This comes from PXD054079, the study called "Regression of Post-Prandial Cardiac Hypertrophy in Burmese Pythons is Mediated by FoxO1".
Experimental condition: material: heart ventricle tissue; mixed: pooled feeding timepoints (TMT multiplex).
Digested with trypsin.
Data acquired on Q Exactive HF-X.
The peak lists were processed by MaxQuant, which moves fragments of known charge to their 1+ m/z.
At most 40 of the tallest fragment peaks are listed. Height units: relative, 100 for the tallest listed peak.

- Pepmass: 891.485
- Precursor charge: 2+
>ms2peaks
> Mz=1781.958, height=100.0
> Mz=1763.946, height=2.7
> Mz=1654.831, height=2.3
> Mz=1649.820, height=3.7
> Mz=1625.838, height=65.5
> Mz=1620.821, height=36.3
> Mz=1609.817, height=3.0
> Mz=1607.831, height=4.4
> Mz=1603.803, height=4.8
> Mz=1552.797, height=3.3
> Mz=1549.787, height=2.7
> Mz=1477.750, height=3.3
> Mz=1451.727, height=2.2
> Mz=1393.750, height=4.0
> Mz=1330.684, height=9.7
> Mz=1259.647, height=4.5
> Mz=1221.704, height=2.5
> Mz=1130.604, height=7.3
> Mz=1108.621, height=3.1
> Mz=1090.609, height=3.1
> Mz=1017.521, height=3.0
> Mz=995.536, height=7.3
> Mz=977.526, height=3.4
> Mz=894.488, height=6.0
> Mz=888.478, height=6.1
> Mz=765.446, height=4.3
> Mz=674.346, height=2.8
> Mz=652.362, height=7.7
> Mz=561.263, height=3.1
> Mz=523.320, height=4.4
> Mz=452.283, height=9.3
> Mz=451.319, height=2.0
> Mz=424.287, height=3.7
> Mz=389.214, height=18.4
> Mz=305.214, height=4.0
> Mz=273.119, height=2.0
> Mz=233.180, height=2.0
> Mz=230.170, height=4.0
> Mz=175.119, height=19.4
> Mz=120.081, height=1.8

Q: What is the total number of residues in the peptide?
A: The peptide is 13 residues long.

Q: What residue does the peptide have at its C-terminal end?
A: R = arginine.

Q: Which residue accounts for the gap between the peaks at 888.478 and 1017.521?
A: It works out to 129.043, which fits glutamate (E) (residue mass 129.043).

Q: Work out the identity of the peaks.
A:
175.119: y1 +R
389.214: y3 +VD
561.263: y5 +GD
674.346: y6 +L
888.478: y8 +TI
1017.521: y9 +E
1130.604: y10 +L
1259.647: y11 +E
1330.684: y12 +A
452.283: b1 +[+304.2071]-F
523.320: b2 +A
652.362: b3 +E
765.446: b4 +L
894.488: b5 +E
995.536: b6 +T
1108.621: b7 +I
1221.704: b8 +L
1393.750: b10 +GD
273.119: y2-NH3
977.526: b6-H2O
1090.609: b7-H2O
424.287: a1
1781.958: precursor
120.081: immonium F
305.214: whole tag

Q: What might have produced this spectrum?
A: [+304.2071]-FAELETILGDVDR (secure)

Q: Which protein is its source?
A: Crooked neck-like protein 1 (CRNKL1, A0A9F2KWL3), residues 484 to 496.

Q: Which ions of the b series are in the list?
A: b1, b2, b3, b4, b5, b6, b7, b8 and b10.